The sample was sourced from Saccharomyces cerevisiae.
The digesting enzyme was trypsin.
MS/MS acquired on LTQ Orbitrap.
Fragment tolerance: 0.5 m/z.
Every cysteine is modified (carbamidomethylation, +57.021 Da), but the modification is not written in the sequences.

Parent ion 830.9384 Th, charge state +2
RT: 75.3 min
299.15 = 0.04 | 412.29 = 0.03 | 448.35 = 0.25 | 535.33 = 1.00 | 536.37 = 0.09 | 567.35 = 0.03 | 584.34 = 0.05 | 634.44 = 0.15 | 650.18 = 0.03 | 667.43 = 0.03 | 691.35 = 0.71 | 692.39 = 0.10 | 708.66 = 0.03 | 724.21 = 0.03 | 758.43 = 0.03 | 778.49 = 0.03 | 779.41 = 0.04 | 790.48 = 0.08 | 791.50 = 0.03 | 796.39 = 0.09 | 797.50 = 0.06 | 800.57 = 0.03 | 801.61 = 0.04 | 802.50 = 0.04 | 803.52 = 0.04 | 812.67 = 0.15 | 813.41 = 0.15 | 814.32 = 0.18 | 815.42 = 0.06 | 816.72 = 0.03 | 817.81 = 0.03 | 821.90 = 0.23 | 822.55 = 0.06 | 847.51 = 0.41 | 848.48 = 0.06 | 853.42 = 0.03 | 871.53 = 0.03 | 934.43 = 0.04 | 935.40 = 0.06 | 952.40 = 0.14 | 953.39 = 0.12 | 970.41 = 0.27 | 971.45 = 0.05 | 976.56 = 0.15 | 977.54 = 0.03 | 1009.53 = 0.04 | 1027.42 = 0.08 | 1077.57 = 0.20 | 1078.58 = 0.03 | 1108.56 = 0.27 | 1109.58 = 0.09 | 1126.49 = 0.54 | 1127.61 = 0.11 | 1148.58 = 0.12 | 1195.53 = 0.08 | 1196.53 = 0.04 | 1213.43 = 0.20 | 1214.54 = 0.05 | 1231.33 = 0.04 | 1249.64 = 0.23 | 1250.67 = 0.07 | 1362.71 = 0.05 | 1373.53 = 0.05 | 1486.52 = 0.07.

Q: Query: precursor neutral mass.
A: Applying (m/z − 1.00728) × 2 yields 1659.862 Da.

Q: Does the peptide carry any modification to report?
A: Nope.

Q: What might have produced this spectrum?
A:
* LNAITATEGVGVSCIR (almost certain)

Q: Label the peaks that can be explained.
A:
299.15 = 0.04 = b3 | 412.29 = 0.03 = b4 | 448.35 = 0.25 = y3 | 535.33 = 1.00 = y4 | 536.37 = 0.09 = y4 isotope | 567.35 = 0.03 = b6-NH3 | 584.34 = 0.05 = b6 | 634.44 = 0.15 = y5 | 650.18 = 0.03 = ? | 667.43 = 0.03 = b7-H2O | 691.35 = 0.71 = y6 | 692.39 = 0.10 = y6 isotope | 708.66 = 0.03 = ? | 724.21 = 0.03 = ? | 758.43 = 0.03 = ? | 778.49 = 0.03 = ? | 779.41 = 0.04 = ? | 790.48 = 0.08 = y7 | 791.50 = 0.03 = y7 isotope | 796.39 = 0.09 = b8-H2O | 797.50 = 0.06 = ? | 800.57 = 0.03 = ? | 801.61 = 0.04 = ? | 802.50 = 0.04 = ? | 803.52 = 0.04 = ? | 812.67 = 0.15 = ? | 813.41 = 0.15 = ? | 814.32 = 0.18 = b8 | 815.42 = 0.06 = b8 isotope | 816.72 = 0.03 = ? | 817.81 = 0.03 = ? | 821.90 = 0.23 = p-H2O(2+) | 822.55 = 0.06 = ? | 847.51 = 0.41 = y8 | 848.48 = 0.06 = y8 isotope | 853.42 = 0.03 = b9-H2O | 871.53 = 0.03 = b9 | 934.43 = 0.04 = ? | 935.40 = 0.06 = ? | 952.40 = 0.14 = b10-H2O | 953.39 = 0.12 = ? | 970.41 = 0.27 = b10 | 971.45 = 0.05 = b10 isotope | 976.56 = 0.15 = y9 | 977.54 = 0.03 = y9 isotope | 1009.53 = 0.04 = b11-H2O | 1027.42 = 0.08 = b11 | 1077.57 = 0.20 = y10 | 1078.58 = 0.03 = y10 isotope | 1108.56 = 0.27 = b12-H2O | 1109.58 = 0.09 = ? | 1126.49 = 0.54 = b12 | 1127.61 = 0.11 = b12 isotope | 1148.58 = 0.12 = y11 | 1195.53 = 0.08 = b13-H2O | 1196.53 = 0.04 = ? | 1213.43 = 0.20 = b13 | 1214.54 = 0.05 = b13 isotope | 1231.33 = 0.04 = ? | 1249.64 = 0.23 = y12 | 1250.67 = 0.07 = y12 isotope | 1362.71 = 0.05 = y13 | 1373.53 = 0.05 = b14 | 1486.52 = 0.07 = ?.

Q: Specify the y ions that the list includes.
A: y3, y4, y5, y6, y7, y8, y9, y10, y11, y12 and y13.

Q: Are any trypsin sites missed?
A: No, none.

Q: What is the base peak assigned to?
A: The peak at m/z 535.33 is the ion y4, which here means the last 4 residues (SCIR), charge 1+.

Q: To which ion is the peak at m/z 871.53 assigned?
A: The identity of the m/z 871.53 peak is b9: the first 9 residues (LNAITATEG), charge 1+.